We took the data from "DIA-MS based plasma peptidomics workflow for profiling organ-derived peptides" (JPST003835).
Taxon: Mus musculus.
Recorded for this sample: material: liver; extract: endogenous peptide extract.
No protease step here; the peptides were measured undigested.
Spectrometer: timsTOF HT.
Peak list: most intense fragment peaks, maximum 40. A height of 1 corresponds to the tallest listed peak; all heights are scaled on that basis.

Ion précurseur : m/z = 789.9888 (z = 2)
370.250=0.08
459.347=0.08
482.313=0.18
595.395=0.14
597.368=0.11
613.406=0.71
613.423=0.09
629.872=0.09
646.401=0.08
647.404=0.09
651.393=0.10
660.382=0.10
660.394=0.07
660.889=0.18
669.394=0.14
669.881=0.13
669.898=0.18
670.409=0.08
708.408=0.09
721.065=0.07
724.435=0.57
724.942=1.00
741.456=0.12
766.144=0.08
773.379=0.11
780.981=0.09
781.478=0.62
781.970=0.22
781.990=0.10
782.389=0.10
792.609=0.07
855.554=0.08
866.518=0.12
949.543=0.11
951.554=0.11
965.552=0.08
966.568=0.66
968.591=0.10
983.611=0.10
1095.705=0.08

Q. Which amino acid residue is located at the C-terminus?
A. That is leucine or isoleucine (L/I).

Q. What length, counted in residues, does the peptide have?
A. Number of residues: 14.

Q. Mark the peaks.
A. 370.250 -> b3; 597.368 -> b5; 613.406 -> y6; 651.393 -> b12-H2O²⁺; 660.394 -> b12²⁺; 660.889 -> y12-NH3²⁺; 669.394 -> y12²⁺; 669.898 -> y12²⁺ 13C; 708.408 -> b6-NH3; 724.435 -> b13²⁺; 724.942 -> b13²⁺ 13C; 741.456 -> y7; 780.981 -> p-H2O²⁺; 781.478 -> p-NH3²⁺; 949.543 -> b8-NH3; 966.568 -> b8; 1095.705 -> y10

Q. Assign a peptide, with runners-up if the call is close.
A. KLQNLQLQPGKAKL - 99%

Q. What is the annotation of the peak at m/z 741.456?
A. Ion y7 is the peak at m/z 741.456: the last 7 residues (QPGKAKL), charge 1+.

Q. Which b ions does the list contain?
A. b3, b5, b8, b12 and b13.